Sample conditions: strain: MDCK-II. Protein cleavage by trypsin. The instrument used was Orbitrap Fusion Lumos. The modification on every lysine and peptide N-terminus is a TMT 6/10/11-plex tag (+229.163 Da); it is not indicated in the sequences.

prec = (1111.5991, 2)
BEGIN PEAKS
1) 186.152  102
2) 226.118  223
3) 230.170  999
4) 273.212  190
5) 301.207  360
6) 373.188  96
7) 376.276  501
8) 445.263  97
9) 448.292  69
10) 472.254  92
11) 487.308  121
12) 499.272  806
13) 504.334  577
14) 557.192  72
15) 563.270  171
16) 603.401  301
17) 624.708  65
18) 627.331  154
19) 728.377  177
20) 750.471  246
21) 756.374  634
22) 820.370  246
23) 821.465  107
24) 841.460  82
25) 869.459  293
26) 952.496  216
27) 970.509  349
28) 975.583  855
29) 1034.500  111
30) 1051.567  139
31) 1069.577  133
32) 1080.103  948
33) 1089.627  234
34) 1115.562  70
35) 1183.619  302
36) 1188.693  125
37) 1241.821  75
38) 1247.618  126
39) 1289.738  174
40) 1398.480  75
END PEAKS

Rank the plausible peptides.
AM(ox)DQEITVNPQFVQK, 0.99

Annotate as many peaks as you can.
376.276,y1
504.334,y2
603.401,y3
750.471,y4
975.583,y6
1089.627,y7
1188.693,y8
1289.738,y9
301.207,b1
563.270,b3
820.370,b5
1034.500,b7
1247.618,b9
487.308,y2-NH3
821.465,y12-H2O(2+)
952.496,y14-H2O(2+)
499.272,b3-CH4SO
627.331,b4-CH4SO
756.374,b5-CH4SO
869.459,b6-CH4SO
970.509,b7-CH4SO
1069.577,b8-CH4SO
1115.562,b8-H2O
1183.619,b9-CH4SO
273.212,a1
226.118,internal-PQ
373.188,internal-PQF
472.254,internal-PQFV
230.170,whole tag

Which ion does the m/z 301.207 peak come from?
m/z 301.207 is b1: the first residue (A), charge 1+.

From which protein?
COP9 signalosome complex subunit 3 (COPS3, A0A8C0M0T8), residues 392 to 406.